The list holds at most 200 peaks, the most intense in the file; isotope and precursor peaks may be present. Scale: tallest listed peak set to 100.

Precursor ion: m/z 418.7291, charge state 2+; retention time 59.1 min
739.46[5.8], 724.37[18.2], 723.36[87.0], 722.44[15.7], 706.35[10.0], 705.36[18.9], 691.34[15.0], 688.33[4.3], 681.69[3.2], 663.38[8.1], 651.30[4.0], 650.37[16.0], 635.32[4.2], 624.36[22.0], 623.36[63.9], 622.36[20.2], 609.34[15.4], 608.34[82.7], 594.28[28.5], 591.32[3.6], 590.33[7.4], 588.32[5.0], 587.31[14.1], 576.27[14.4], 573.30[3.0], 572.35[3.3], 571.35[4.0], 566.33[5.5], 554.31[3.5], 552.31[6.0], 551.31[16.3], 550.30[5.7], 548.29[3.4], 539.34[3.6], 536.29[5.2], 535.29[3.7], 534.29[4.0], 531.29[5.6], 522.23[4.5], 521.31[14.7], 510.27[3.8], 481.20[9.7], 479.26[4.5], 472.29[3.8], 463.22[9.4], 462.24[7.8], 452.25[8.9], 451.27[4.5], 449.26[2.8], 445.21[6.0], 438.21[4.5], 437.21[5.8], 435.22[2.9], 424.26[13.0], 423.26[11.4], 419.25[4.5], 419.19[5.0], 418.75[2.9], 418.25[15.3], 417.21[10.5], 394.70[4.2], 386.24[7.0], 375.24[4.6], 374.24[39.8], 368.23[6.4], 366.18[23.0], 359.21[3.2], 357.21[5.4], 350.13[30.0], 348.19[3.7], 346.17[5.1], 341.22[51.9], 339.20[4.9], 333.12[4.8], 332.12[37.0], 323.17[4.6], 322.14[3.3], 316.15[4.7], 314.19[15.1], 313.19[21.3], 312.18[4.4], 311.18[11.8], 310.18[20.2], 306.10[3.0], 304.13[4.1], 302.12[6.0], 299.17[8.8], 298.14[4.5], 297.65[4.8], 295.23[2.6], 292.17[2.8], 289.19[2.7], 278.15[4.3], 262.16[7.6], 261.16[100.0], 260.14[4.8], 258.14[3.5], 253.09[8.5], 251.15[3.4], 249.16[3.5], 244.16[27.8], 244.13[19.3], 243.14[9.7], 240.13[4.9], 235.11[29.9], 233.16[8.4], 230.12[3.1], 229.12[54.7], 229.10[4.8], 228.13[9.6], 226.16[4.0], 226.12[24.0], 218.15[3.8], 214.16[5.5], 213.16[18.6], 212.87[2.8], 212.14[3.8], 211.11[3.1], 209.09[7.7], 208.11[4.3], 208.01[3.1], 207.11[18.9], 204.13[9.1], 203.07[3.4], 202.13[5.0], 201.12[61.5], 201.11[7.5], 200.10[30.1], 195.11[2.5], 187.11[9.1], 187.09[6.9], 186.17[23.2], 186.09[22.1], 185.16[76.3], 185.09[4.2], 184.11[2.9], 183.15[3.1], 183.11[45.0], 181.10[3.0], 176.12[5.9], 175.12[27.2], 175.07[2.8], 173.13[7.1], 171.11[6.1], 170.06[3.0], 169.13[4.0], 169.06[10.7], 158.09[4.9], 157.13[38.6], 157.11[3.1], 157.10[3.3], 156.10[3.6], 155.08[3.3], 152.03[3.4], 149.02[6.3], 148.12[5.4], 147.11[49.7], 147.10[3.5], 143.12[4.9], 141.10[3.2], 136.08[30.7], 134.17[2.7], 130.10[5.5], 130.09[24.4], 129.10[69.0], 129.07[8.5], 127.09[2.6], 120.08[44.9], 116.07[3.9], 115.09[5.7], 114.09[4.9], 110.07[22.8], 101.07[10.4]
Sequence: LDSFINK (confidence 0.99)
Chemical formula: C38H61N9O12; Share of listed intensity explained: 39%; Bond coverage: 6 of 6; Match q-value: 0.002; Species: Mus musculus; Precursor neutral mass: 835.444 Da
What each peak is: {"120.08": "imm F", "129.10": "y1-H2O", "130.09": "y1-NH3", "130.10": "y1-H2O isotope", "147.11": "y1", "148.12": "y1 isotope", "201.12": "a2", "202.13": "a2 isotope", "211.11": "b2-H2O", "229.12": "b2", "230.12": "b2 isotope", "243.14": "y2-H2O", "244.13": "y2-NH3", "261.16": "y2", "262.16": "y2 isotope", "298.14": "b3-H2O", "316.15": "b3", "332.12": "int(DSF-H2O)", "333.12": "int(DSF-H2O) isotope", "348.19": "int(SFI)", "350.13": "int(DSF)", "357.21": "y3-NH3", "374.24": "y3", "435.22": "a4", "445.21": "b4-H2O", "462.24": "int(SFIN)", "463.22": "b4", "521.31": "y4", "590.33": "y5-H2O", "591.32": "y5-NH3", "608.34": "y5", "609.34": "y5 isotope", "705.36": "y6-H2O", "723.36": "y6", "724.37": "y6 isotope"}
Likely also present: LDHLDPPQPPK, 3+, precursor 419.56. Ions: y2 244.16, y3 341.22, b3 366.18, b4 479.26, y5 566.33, b5 594.28, y6 663.38, b6 691.34

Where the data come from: In terms of species, the sample is from Mus musculus. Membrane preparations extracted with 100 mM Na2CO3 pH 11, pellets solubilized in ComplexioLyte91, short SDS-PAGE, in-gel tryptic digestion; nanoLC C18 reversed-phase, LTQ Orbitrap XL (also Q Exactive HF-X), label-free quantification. Experimental condition: genotype: wild type; material: skeletal muscle; extract: integral membrane fraction (carbonate-extracted); time: adult. Protease for the digest: trypsin.